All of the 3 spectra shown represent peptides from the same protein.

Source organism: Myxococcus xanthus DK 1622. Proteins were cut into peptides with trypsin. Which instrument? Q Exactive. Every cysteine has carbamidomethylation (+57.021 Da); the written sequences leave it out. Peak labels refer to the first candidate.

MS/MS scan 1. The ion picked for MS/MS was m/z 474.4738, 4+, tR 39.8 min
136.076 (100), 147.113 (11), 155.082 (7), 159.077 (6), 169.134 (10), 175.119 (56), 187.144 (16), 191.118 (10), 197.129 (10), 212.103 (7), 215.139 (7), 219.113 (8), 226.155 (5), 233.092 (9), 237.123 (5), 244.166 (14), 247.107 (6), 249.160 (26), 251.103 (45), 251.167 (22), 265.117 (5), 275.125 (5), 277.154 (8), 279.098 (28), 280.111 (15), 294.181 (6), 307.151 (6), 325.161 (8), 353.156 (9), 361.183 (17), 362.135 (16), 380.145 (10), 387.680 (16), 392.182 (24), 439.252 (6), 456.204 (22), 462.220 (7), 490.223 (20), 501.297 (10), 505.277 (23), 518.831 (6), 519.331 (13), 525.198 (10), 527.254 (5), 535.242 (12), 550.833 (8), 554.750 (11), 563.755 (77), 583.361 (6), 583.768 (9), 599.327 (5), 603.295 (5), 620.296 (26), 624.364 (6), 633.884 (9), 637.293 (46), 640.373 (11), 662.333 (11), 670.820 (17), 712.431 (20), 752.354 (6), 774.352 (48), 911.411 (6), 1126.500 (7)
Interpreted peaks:
y1: 175.12
y3: 361.18
y4: 490.22
y5: 637.29
y6: 774.35
y6++: 387.68
y7: 911.41
y9++: 535.24
y10: 1126.50
y10++: 563.76
y11++: 620.30
y12++: 670.82
y13++: 752.35
b2: 277.15
b3: 392.18
y10-H2O++: 554.75
a2: 249.16
int. GT: 159.08
int. TL-CO: 187.14
int. TL-H2O: 197.13
int. TL: 215.14
int. YT-CO: 237.12
int. YT-H2O: 247.11
int. YD-CO: 251.10
int. YT: 265.12
int. HH: 275.13
int. YD: 279.10
int. GGTH: 353.16
int. DYT-H2O: 362.14
int. DYT: 380.15
imm Y: 136.08
Leading candidate: IYDYTLGGTHHFEADR
How sure: 99%

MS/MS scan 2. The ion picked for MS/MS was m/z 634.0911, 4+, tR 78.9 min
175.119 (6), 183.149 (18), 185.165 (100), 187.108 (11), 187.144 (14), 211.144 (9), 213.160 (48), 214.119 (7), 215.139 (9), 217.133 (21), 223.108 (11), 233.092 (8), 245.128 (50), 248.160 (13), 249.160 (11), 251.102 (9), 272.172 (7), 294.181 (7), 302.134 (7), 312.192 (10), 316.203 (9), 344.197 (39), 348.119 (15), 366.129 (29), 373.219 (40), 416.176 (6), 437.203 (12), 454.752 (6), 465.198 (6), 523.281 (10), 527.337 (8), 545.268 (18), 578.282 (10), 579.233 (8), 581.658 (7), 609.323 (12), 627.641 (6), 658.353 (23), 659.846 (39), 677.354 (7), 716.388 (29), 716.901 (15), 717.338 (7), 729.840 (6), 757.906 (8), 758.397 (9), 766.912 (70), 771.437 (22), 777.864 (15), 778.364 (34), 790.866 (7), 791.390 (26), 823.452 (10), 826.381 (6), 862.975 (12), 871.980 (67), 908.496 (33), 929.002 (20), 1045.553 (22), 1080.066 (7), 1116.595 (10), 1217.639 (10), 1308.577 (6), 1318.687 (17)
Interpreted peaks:
y1: 175.12
y2: 272.17
y3: 373.22
y5: 545.27
y6: 658.35
y7: 771.44
y8: 908.50
y8++: 454.75
y9: 1045.55
y9++: 523.28
y10: 1116.60
y11: 1217.64
y11++: 609.32
y12: 1318.69
y12++: 659.85
y13++: 716.39
y14++: 766.91
y15++: 823.45
y16++: 871.98
y16+++: 581.66
y17++: 929.00
b2: 213.16
b5: 578.28
b6: 677.35
b7: 791.39
y14-H2O++: 757.91
y14-NH3++: 758.40
y16-H2O++: 862.98
a2: 185.17
int. PL-CO: 183.15
int. LT-CO: 187.14
int. PL: 211.14
int. VN: 214.12
int. LT: 215.14
int. YS-CO: 223.11
int. YS-H2O: 233.09
int. YS: 251.10
int. PLT-H2O: 294.18
int. SDV: 302.13
int. PLT: 312.19
int. YSD-H2O: 348.12
int. YSD: 366.13
int. SDVN: 416.18
int. YSDV: 465.20
Leading candidate: VLYSDVNPLTITTAHHLLGDTPR
How sure: 99%

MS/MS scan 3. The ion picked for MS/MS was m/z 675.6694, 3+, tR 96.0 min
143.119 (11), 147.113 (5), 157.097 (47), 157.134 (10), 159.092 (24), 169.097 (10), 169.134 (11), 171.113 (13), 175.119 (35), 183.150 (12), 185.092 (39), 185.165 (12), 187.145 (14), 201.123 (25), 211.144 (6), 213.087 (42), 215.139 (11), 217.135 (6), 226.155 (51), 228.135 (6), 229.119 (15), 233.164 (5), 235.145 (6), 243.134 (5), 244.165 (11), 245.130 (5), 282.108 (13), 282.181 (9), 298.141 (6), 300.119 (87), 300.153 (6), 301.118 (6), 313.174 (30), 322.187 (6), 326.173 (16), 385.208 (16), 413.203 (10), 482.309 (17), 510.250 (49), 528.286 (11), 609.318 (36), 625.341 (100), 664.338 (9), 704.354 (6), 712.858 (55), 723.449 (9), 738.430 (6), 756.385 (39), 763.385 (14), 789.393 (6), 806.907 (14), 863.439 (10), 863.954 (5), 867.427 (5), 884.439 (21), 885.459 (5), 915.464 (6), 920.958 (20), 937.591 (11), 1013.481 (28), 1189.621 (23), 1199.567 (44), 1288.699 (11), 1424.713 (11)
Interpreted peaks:
y1: 175.12
y2: 322.19
y4: 510.25
y5: 609.32
y6: 756.39
y7: 884.44
y8: 1013.48
y9: 1199.57
y10++: 664.34
y11: 1424.71
y11++: 712.86
y12++: 763.39
y13++: 806.91
y14++: 863.44
y15++: 920.96
b2: 185.09
b3: 300.12
b4: 413.20
y7-NH3: 867.43
y11-NH3++: 704.35
b3-H2O: 282.11
a2: 157.10
a4: 385.21
int. LS: 201.12
int. PD: 213.09
int. PK: 226.16
int. DL: 229.12
int. PDL: 326.17
imm W: 159.09
Leading candidate: SPDLSTPKWEQFVGMFR
How sure: 99%

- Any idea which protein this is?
  Methyltransferase (MXAN_2293, Q1DA09).

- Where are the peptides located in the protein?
  IYDYTLGGTHHFEADR (22-37), VLYSDVNPLTITTAHHLLGDTPR (98-120), SPDLSTPKWEQFVGMFR (191-207).

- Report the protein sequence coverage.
  Covered: 56 of 269 residues = 21%.